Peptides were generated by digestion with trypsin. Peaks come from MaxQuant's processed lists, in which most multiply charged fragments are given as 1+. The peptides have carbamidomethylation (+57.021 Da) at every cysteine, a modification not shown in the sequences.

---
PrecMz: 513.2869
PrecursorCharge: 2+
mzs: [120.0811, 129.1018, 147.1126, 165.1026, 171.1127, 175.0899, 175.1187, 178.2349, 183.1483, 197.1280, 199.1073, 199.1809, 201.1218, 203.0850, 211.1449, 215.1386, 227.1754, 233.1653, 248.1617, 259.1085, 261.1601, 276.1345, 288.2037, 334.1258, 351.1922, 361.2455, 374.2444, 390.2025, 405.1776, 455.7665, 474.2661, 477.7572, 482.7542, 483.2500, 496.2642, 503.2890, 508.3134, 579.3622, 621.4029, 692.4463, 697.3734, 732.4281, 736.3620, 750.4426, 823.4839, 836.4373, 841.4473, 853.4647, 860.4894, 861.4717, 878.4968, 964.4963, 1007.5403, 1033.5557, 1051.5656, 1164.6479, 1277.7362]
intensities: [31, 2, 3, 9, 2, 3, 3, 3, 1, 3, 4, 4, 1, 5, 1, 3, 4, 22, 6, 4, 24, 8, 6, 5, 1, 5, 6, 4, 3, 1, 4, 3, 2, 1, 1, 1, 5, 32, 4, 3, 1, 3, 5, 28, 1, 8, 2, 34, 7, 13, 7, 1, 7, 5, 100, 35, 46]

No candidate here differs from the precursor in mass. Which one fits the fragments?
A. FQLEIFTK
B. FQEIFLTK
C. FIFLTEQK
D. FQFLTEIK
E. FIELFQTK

FQEIFLTK, listed as B.

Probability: 99%
Ion assignments: y1 at 147.1126, y2 at 248.1617, y3 at 361.2455, y4 at 508.3134, y5 at 621.4029, y6 at 750.4426, y7 at 878.4968, b2 at 276.1345, b3 at 405.1776, y1-H2O at 129.1018, y6-H2O at 732.4281, y7-H2O at 860.4894, y7-NH3 at 861.4717, b2-NH3 at 259.1085, int(IFL) at 374.2444, int(EIF) at 390.2025, int(EIFL) at 503.2890, imm. F at 120.0811